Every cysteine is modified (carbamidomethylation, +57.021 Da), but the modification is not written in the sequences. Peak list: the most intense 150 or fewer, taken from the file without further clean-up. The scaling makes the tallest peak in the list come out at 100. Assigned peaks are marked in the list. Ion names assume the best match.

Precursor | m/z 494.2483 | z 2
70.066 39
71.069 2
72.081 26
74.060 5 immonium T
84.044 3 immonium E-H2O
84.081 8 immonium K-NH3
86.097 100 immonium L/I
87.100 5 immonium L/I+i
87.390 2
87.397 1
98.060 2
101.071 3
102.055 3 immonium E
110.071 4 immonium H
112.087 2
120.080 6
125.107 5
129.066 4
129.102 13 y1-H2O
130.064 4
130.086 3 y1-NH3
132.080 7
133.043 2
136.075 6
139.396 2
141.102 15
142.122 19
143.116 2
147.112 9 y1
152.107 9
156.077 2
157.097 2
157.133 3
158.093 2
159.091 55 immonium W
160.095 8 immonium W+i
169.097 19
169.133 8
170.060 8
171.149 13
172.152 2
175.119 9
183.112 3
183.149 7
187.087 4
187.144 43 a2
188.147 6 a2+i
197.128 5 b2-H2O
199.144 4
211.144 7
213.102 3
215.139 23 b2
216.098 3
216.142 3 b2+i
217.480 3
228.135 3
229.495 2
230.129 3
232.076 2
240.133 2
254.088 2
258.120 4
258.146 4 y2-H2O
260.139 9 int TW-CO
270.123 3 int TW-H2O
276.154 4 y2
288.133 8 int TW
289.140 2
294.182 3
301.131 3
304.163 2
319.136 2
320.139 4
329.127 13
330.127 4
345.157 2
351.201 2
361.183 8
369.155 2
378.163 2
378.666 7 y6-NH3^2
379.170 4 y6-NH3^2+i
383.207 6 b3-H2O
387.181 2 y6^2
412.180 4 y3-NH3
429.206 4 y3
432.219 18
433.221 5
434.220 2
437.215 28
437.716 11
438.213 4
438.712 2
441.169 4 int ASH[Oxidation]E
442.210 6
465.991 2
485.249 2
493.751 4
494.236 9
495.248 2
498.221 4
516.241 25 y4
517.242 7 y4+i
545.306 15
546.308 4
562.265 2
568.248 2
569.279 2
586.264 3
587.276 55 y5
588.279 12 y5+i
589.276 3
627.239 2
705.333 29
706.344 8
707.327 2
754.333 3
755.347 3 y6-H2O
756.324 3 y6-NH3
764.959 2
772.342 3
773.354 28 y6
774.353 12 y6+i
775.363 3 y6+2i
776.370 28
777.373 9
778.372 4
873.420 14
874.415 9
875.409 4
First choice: LTWASH[Oxidation]EK - 90%
Mods: oxidation on H6 | Precursor mass error: -0.1 ppm | Intensity explained: 47% | Bonds covered: 6 of 7 | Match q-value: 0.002 | Protein: Protein S100-A9 (S100A9, P06702) | Position in protein: 86-93 | Precursor neutral mass: 986.482 Da

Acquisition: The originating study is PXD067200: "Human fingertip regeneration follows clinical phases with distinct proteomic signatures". The sample was taken from Homo sapiens. Enzymatic digestion was performed using trypsin. The instrument used was Q Exactive HF.